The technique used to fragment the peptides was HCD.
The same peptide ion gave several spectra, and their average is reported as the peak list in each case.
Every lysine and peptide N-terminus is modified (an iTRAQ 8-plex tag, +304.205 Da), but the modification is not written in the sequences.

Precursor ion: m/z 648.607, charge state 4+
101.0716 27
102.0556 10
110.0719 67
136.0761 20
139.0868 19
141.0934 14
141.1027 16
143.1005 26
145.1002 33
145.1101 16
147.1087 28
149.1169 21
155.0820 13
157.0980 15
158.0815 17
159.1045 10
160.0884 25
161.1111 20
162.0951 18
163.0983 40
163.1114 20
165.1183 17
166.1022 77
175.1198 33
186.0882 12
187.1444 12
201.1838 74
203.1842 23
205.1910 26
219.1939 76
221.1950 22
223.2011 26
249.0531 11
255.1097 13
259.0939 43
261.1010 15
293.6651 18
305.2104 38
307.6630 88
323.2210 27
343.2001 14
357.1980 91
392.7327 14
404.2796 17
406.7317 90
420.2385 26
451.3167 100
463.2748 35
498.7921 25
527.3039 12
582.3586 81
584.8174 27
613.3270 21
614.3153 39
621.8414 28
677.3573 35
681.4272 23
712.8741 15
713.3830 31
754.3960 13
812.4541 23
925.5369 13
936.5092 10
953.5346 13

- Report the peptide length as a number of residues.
  20 amino acid residues.

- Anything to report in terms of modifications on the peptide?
  Yes. The peptide carries the following: deamidation on N1.

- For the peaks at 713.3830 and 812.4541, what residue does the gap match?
  The step is 99.0711; valine (V) has residue mass 99.0684 and matches it.

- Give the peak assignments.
  - 451.3167: y1 +K
- 582.3586: y2 +M
- 681.4272: y3 +V
- 953.5346: y6 +GNT
- 420.2385: b1 +N(deam)
- 614.3153: b3 +GH
- 307.6630: b3²⁺
- 713.3830: b4 +V
- 357.1980: b4²⁺
- 812.4541: b5 +V
- 406.7317: b5²⁺
- 925.5369: b6 +I
- 463.2748: b6²⁺
- 498.7921: b7²⁺ +A
- 527.3039: b8²⁺ +G
- 584.8174: b9²⁺ +D
- 613.3270: b10²⁺ +G
- 677.3573: b11²⁺ +Q
- 712.8741: b12²⁺ +A
- 936.5092: y6-NH3
- 754.3960: b13-H2O²⁺
- 186.0882: GQ internal
- 343.2001: ATLG internal
- 101.0716: imm. Q
- 110.0719: imm. H
- 305.2104: whole tag

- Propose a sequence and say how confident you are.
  {"N(deam)GHVVIAGDGQATLGNTVMK": "very high, 99%"}

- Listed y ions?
  y1, y2, y3 and y6.

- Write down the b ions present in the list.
  b1, b3, b4, b5, b6, b7, b8, b9, b10, b11 and b12.

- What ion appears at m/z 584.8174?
  The ion b9²⁺ gives the peak at m/z 584.8174; it corresponds to the first 9 residues (NGHVVIAGD), charge 2+.

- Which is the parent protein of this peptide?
  ATP-dependent protease subunit HslV (hslV, P0A7B8), residues 10 to 29.